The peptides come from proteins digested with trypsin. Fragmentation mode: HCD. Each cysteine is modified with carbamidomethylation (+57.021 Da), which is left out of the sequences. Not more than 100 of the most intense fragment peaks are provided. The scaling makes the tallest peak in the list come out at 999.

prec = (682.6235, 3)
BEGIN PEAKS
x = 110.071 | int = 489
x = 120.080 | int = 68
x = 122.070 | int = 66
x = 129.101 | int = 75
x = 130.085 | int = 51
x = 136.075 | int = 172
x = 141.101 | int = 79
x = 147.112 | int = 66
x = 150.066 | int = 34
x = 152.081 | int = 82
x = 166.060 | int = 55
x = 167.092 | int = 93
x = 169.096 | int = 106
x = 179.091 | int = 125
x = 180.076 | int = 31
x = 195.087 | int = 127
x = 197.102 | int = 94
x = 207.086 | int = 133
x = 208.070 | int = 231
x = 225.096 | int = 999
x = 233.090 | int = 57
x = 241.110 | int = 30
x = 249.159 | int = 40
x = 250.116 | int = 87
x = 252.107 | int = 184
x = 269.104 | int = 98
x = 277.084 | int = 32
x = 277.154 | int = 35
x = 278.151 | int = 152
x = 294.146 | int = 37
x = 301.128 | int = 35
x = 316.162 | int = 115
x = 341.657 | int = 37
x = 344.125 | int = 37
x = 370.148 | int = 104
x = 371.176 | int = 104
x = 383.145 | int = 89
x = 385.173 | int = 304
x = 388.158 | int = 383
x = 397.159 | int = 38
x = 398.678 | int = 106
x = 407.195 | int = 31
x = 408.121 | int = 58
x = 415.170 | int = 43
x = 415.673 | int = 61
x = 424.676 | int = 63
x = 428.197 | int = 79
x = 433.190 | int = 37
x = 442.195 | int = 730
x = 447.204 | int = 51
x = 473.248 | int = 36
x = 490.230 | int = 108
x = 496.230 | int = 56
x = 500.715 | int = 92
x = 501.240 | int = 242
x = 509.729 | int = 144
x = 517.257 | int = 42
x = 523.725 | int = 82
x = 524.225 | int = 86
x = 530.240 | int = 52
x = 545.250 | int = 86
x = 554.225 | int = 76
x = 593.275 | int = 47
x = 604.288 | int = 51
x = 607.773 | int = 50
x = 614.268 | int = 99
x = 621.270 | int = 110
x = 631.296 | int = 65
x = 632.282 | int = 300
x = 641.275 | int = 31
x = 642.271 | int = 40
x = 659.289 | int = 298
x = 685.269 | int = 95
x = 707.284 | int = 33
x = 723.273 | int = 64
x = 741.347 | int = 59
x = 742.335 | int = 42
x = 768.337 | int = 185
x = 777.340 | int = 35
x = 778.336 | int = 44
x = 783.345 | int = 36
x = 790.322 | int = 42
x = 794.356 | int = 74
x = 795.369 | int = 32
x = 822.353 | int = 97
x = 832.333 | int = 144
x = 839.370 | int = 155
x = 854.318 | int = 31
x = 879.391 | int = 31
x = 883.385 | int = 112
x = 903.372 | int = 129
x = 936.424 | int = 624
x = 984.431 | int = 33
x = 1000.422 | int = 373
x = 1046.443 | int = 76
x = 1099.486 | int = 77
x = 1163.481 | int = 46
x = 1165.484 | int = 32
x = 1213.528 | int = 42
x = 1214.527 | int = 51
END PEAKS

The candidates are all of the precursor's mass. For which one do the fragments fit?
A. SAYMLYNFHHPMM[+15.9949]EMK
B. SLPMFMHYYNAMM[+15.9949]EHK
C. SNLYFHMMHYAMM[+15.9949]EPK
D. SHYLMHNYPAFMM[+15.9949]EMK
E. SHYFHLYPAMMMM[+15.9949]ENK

The answer is D. Match counts for b and y ions: 6 for A, 1 for B, 2 for C, 21 for D and 3 for E.

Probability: 90%
Interpreted peaks: b2 = 225.096; b7 2+ = 442.195; y8-CH4SO = 936.424; imm H = 110.071; b3 = 388.158; y8 = 1000.422; b6 2+ = 385.173; b5 = 632.282; b4 = 501.240; y6-CH4SO = 768.337; int. HN = 252.107; imm Y = 136.075; y7-CH4SO = 839.370; y2 = 278.151; y6 = 832.333; b2-H2O = 207.086; y7 = 903.372; int. PAF = 316.162; b7 = 883.385; y5-CH4SO = 621.270; y4-CH4SO = 490.230; int. PA = 169.096; b3-H2O = 370.148; b5-H2O = 614.268; y4-NH3 2+ = 269.104; y5 = 685.269; a2 = 197.102; y8 2+ = 500.715; int. MHN = 383.145; b8 2+ isotope = 524.225; int. HYLM = 545.250; b8 2+ = 523.725; int. PA-CO = 141.101; y9-CH4SO = 1099.486; y4 = 554.225; b8 = 1046.443; y1-H2O = 129.101; imm F = 120.080; y1 = 147.112; int. PAFMM[+15.9949]E = 723.273; int. MM[+15.9949]E = 408.121; int. LMHN = 496.230; a5 = 604.288; b10 = 1214.527; int. PAFM = 447.204; y1-NH3 = 130.085; b10 2+ = 607.773; y9 = 1163.481; int. HNY = 415.170; y10-CH4SO = 1213.528; int. YL-CO = 249.159; b7-H2O 2+ = 433.190; a4 = 473.248; int. YL = 277.154; int. HY = 301.128; int. M[+15.9949]E = 277.084; y3 = 407.195